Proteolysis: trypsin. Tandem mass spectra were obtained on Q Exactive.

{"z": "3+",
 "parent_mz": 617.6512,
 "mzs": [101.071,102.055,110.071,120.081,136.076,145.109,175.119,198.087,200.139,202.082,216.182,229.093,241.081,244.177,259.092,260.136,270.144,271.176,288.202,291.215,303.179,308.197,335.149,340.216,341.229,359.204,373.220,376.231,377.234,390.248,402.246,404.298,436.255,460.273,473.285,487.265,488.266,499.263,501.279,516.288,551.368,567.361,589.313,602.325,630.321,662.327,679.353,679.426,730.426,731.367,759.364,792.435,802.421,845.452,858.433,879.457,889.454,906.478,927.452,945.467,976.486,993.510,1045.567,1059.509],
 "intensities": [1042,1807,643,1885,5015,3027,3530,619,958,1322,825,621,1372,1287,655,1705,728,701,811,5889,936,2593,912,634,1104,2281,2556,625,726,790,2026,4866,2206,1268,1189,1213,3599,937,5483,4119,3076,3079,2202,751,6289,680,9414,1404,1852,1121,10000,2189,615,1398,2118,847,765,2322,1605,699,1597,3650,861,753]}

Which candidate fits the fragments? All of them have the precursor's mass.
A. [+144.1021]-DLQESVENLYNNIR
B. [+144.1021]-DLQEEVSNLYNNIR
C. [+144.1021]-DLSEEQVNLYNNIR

B, namely [+144.1021]-DLQEEVSNLYNNIR. Tally of matched b and y ions: 13 for A, 16 for B and 11 for C.

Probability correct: 99%
Peak assignments: 759.364 b(5) | 679.353 y(5) | 630.321 b(4) | 501.279 b(3) | 136.076 immonium Y | 516.288 y(4) | 993.510 y(8) | 175.119 y(1) | 145.109 intact tag | 373.220 b(2) | 906.478 y(7) | 792.435 y(6) | 858.433 b(6) | 402.246 y(3) | 102.055 immonium E | 260.136 b(1) | 927.452 b(7)-H2O | 976.486 y(8)-NH3 | 241.081 internal EE-H2O | 202.082 internal SN | 473.285 a(3) | 731.367 a(5) | 101.071 immonium Q | 499.263 y(4)-NH3 | 288.202 y(2) | 889.454 y(7)-NH3 | 1059.509 b(8) | 602.325 a(4) | 271.176 y(2)-NH3 | 945.467 b(7) | 662.327 y(5)-NH3 | 259.092 internal EE | 229.093 internal NN